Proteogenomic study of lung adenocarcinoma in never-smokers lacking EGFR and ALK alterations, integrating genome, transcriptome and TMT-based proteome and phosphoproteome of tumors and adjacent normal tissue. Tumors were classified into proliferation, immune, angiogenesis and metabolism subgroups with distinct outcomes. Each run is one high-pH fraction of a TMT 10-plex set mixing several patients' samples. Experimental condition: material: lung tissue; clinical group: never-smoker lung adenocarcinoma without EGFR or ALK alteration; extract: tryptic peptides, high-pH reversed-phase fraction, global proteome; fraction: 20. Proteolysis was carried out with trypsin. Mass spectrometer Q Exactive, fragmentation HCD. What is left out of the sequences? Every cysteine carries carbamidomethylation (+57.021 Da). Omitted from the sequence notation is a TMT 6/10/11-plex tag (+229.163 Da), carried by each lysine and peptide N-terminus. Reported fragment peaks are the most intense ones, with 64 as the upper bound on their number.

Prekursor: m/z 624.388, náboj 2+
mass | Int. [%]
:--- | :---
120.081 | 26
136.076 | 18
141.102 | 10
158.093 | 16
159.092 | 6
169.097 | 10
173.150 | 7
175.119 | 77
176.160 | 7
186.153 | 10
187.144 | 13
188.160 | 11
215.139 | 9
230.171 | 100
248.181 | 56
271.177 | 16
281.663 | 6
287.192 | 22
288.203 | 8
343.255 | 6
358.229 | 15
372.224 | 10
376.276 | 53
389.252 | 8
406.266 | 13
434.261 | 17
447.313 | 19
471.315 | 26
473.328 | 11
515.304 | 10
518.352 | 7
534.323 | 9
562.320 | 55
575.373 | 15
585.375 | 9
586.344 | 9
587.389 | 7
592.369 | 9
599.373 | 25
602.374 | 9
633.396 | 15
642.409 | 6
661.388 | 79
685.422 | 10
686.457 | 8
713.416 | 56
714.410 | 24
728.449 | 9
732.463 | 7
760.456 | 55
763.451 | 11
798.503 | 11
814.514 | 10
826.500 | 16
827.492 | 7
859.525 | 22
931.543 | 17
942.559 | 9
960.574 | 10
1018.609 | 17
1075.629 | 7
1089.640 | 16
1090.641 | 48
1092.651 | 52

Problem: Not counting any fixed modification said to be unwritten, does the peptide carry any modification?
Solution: Modifications to report: none.

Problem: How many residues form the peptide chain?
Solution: The peptide is 9 residues long.

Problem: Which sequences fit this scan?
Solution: GFQVVVTLR - secure, 99%

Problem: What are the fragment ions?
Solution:
120.081  Imm-F
158.093  y1-NH3
175.119  y1
230.171  intact tag
271.177  y2-NH3
287.192  b1
288.203  y2
372.224  y3-NH3
389.252  y3
406.266  a2
434.261  b2
534.323  a3
562.320  b3
587.389  y5
633.396  a4
661.388  b4
686.457  y6
732.463  a5
760.456  b5
814.514  y7
859.525  b6
942.559  b7-H2O
960.574  b7

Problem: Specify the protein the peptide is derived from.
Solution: Complement C1s subcomponent (C1S, P09871), residues 211 to 219.

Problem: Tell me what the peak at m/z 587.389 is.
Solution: m/z 587.389 is assigned as y5, that is, the last 5 residues (VVTLR), charge 1+.

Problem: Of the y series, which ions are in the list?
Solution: y1, y2, y3, y5, y6 and y7.